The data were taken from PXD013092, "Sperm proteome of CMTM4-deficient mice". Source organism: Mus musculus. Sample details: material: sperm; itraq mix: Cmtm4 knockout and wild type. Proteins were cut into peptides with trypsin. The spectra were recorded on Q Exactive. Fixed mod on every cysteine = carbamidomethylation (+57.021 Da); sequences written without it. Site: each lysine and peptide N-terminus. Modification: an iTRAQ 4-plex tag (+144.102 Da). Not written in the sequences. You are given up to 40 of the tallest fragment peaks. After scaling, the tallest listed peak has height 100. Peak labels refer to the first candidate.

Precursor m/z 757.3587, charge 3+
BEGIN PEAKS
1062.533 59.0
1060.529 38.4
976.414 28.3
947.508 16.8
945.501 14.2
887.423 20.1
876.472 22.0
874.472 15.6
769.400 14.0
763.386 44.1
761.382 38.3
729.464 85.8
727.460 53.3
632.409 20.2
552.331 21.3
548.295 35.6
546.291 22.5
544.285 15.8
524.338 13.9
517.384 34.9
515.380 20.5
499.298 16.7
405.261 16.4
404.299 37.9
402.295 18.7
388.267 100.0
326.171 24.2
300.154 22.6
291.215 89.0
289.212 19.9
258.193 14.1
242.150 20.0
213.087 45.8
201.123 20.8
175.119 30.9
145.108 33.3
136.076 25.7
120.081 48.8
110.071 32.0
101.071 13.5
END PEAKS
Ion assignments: 120.081 (imm(F)); 145.108 (whole tag); 175.119 (y1); 544.285 (b4); 761.382 (y7); 887.423 (b7)
Putative IDs: {"DGNLVEDFVFDGGTGEIADR": "uncertain, 60%"}
Precursor neutral mass: 2269.054 Da